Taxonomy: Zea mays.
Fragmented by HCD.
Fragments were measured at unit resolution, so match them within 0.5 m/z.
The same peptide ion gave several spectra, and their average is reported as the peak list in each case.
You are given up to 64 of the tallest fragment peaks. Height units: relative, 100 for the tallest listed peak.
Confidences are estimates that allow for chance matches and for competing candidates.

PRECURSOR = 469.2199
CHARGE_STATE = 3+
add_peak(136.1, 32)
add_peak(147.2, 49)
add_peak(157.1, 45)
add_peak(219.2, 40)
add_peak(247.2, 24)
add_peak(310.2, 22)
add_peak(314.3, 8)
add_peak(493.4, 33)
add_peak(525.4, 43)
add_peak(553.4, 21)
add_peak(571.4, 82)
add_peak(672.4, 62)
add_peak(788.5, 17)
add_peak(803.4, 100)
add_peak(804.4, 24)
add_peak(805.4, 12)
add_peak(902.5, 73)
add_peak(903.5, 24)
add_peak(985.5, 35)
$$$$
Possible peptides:
1) SIGVM(ox)VMTHGDDK, 95%
Modified residues: oxidation on M5; Monoisotopic mass: 1404.6377 Da; Intensity explained: 64%; Residues the ladder does not order: S1-V4, H9-D12
Assignments: 803.4 is y7, 571.4 is y5, 902.5 is y8, 672.4 is y6, 147.2 is y1, 525.4 is y9^2, 804.4 is y7 isotope, 903.5 is y8 isotope, 553.4 is y5-18